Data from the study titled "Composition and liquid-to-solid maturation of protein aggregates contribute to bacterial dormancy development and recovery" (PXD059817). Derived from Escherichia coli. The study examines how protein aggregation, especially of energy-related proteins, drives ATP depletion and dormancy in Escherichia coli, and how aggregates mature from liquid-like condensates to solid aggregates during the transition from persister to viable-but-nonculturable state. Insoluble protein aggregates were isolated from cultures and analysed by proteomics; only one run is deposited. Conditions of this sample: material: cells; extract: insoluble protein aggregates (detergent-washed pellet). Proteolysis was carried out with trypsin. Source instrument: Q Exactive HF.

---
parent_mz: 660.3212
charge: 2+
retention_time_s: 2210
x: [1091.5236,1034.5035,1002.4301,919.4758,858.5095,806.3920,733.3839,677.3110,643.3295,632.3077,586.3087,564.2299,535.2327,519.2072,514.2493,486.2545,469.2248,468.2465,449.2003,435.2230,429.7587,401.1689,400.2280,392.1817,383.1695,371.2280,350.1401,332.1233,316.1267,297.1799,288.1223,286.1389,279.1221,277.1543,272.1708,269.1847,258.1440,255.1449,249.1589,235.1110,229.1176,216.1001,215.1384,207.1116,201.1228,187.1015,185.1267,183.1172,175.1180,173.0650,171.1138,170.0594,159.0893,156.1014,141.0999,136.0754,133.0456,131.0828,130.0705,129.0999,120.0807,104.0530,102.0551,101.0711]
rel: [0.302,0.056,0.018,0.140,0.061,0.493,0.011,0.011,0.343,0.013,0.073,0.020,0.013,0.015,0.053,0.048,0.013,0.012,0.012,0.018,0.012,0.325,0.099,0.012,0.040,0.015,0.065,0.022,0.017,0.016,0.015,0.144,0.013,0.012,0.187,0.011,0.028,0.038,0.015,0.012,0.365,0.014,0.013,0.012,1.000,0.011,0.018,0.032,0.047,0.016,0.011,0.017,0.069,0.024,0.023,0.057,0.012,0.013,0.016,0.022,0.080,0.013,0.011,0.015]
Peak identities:
101.0711 imm. Q
136.0754 imm. Y
159.0893 imm. W
171.1138 int. IG
175.1180 y1+
201.1228 a2+
229.1176 b2+
249.1589 int. IY-CO
255.1449 y2-NH3+
258.1440 a3+
272.1708 y2+
277.1543 int. IY
286.1389 b3+
392.1817 int. DIY
400.2280 y3+
401.1689 b4+
449.2003 int. GDIY
486.2545 a5+
514.2493 b5+
586.3087 y4+
643.3295 y5+
677.3110 b6+
806.3920 y6+
919.4758 y7+
1034.5035 y8+
1091.5236 y9+
Suggested sequence: DIGDIYGWQPR [near certain]
PTMs: none
Molecular formula: C60H86N16O18
Theoretical neutral mass: 1318.6306 Da
Error: -2.1 ppm
Bonds covered: 9 of 10
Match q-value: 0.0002
Stretches of unproven order: D1-I2